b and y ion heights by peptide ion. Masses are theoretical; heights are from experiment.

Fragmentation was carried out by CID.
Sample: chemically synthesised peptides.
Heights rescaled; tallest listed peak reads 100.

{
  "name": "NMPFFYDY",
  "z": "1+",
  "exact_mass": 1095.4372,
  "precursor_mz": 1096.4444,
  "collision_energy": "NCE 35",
  "ms2": {"490.212": [1, "b4+"], "607.240": [3, "y4+"], "637.280": [9, "b5+"], "800.344": [17, "b6+"], "851.361": [100, "y6+"], "915.371": [10, "b7+"], "982.401": [4, "y7+"]}
}

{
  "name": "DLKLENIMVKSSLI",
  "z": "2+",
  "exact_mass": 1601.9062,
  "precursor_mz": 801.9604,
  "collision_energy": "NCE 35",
  "ms2": {"245.186": [3, "y2+"], "332.218": [1, "y3+"], "357.213": [9, "b3+"], "419.250": [4, "y4+"], "470.297": [28, "b4+"], "479.257": [2, "b8++"], "502.794": [2, "y9++"], "547.345": [81, "y5+"], "567.315": [4, "y10++"], "592.839": [3, "b10++"], "599.340": [34, "b5+"], "623.857": [2, "y11++"], "636.355": [9, "b11++"], "646.413": [65, "y6+"], "679.871": [26, "b12++"], "687.905": [71, "y12++"], "713.383": [27, "b6+"], "736.413": [53, "b13++"], "744.447": [70, "y13++"], "777.454": [64, "y7+"], "826.467": [49, "b7+"], "890.538": [20, "y8+"], "957.507": [31, "b8+"], "1004.581": [36, "y9+"], "1056.576": [100, "b9+"], "1133.623": [40, "y10+"], "1184.671": [23, "b10+"], "1246.708": [41, "y11+"], "1271.703": [6, "b11+"], "1358.735": [6, "b12+"], "1374.802": [2, "y12+"]}
}

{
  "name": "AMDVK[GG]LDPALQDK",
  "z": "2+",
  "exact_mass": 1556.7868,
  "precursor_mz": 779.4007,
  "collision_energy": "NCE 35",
  "ms2": {"262.140": [3, "y2+"], "318.112": [11, "b3+"], "390.198": [7, "y3+"], "417.180": [6, "b4+"], "503.282": [7, "y4+"], "571.314": [15, "y9++"], "574.320": [3, "y5+"], "620.848": [24, "y10++"], "659.318": [21, "b5+"], "671.372": [100, "y6+"], "678.362": [21, "y11++"], "743.882": [5, "y12++"], "772.402": [5, "b6+"], "786.399": [15, "y7+"], "887.429": [43, "b7+"], "899.483": [44, "y8+"], "1055.519": [5, "b9+"], "1141.621": [26, "y9+"], "1168.603": [11, "b10+"], "1240.690": [2, "y10+"], "1296.662": [6, "b11+"], "1355.717": [2, "y11+"], "1411.689": [3, "b12+"]}
}